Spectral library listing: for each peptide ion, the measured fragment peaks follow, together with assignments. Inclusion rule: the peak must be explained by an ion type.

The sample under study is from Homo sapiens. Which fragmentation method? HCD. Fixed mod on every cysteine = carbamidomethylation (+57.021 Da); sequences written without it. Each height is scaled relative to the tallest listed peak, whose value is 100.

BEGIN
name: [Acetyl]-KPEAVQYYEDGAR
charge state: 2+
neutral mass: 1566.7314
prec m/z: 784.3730
M/Z	norm. int. (%)	Ion
175.1192	51	y1
201.0861	12	internal EA
227.1030	12	internal PE
228.1339	26	internal VQ
268.1650	54	b2
298.1386	23	internal PEA
303.1756	73	y3
397.2085	67	b3
418.2036	15	y4
468.2422	60	b4
567.3103	21	b5
699.3206	70	y12 2+
710.3095	43	y6
873.3738	64	y7
1001.4384	100	y8
1100.5084	78	y9
1171.5363	67	y10
1300.5876	49	y11
1397.6359	58	y12
END
Estimated confidence: 98%

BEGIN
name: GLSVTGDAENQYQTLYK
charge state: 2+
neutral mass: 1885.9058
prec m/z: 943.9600
M/Z	norm. int. (%)	Ion
143.1185	27	a2
147.1135	20	y1
159.1136	27	internal SV-CO
171.1134	30	b2
187.1082	18	internal SV
240.1351	73	b3-H2O
258.1460	62	b3
288.1569	18	internal SVT
310.1787	52	y2
339.2047	41	b4-H2O
423.2636	20	y3
458.2635	20	b5
524.3099	58	y4
652.3680	35	y5
815.4348	52	y6
1057.5347	56	y8
1186.5765	43	y9
1257.6140	46	y10
1372.6439	33	y11
1429.6687	99	y12
1530.7131	100	y13
END
Estimated confidence: 99%

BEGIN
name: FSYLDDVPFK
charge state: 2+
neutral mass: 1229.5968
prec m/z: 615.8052
M/Z	norm. int. (%)	Ion
120.0809	100	F immonium
129.1023	27	y1-H2O
136.0757	91	Y immonium
147.1122	20	y1
201.1234	34	internal LD-CO
207.1126	47	a2
229.1180	23	internal LD
235.1070	26	b2
294.1808	13	y2
380.1617	22	b3-H2O
391.2336	90	y3
490.3053	23	y4
720.3550	44	y6
996.5009	38	y8
END
Estimated confidence: 99%